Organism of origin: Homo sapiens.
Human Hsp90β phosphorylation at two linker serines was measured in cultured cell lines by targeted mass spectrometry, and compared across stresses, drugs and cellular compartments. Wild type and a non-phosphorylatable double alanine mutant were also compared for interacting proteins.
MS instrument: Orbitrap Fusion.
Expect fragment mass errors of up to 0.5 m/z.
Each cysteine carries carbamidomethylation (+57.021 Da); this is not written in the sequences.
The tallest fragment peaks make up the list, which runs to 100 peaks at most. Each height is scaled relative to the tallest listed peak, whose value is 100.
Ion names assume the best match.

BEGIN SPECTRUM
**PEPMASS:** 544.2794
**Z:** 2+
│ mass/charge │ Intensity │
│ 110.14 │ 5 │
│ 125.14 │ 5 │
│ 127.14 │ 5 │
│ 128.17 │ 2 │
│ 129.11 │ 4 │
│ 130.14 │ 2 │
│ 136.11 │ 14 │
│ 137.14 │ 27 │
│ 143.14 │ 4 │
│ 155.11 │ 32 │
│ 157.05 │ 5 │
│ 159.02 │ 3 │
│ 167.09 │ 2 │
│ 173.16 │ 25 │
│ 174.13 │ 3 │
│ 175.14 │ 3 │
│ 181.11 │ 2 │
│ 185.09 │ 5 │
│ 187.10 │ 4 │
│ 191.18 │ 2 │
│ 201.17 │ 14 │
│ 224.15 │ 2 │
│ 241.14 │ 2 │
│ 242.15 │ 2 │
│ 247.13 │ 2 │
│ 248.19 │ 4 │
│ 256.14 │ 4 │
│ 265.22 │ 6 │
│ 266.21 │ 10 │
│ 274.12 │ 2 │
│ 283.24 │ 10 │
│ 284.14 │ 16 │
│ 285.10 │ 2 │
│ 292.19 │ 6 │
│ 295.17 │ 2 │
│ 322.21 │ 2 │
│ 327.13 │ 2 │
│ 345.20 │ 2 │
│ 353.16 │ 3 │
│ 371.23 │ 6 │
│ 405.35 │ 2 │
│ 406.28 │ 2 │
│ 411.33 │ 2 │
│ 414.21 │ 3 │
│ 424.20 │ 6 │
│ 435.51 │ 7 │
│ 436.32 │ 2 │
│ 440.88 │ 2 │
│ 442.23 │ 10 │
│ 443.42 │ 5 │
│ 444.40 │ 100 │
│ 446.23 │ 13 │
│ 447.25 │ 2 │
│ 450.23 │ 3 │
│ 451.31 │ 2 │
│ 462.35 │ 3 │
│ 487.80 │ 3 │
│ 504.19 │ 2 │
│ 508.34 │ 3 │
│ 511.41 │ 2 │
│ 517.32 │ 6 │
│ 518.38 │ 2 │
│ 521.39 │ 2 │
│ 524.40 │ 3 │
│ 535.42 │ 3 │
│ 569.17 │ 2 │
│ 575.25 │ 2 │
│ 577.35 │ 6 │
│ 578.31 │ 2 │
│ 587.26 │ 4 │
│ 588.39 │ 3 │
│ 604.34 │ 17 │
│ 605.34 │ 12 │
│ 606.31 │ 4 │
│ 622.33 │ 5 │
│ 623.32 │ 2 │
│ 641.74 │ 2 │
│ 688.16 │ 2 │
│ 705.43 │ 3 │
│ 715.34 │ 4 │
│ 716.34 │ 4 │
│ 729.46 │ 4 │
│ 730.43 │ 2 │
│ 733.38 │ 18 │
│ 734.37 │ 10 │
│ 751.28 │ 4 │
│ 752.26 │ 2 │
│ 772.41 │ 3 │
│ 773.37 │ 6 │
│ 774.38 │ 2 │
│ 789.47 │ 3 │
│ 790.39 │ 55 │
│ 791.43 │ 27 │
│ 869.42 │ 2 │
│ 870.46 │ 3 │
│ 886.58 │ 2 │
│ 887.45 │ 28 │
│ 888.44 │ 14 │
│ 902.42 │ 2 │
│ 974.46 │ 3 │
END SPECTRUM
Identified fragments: {"155.11": "y1", "283.24": "y2", "446.23": "y3", "517.32": "y4", "604.34": "y5", "733.38": "y6", "790.39": "y7", "887.45": "y8", "444.40": "y8^2", "974.46": "y9", "201.17": "b2", "137.14": "y1-18", "265.22": "y2-18", "266.21": "y2-17", "715.34": "y6-18", "716.34": "y6-17", "772.41": "y7-18", "773.37": "y7-17", "869.42": "y8-18", "870.46": "y8-17", "173.16": "a2", "136.11": "imm(Y)", "447.25": "y3+i", "518.38": "y4+i", "734.37": "y6+i", "774.38": "y7-17+i", "791.43": "y7+i", "888.44": "y8+i"}
Sequence: LSPGESAYQK[Label:13C(6)15N(2)]
Estimated probability: 99%
Modifications: a heavy SILAC label on K10
Precursor mass error: +0.5 ppm
Share of listed intensity explained: 64%
Backbone bonds with an ion: 9 of 9
Observed mass: 1086.544 Da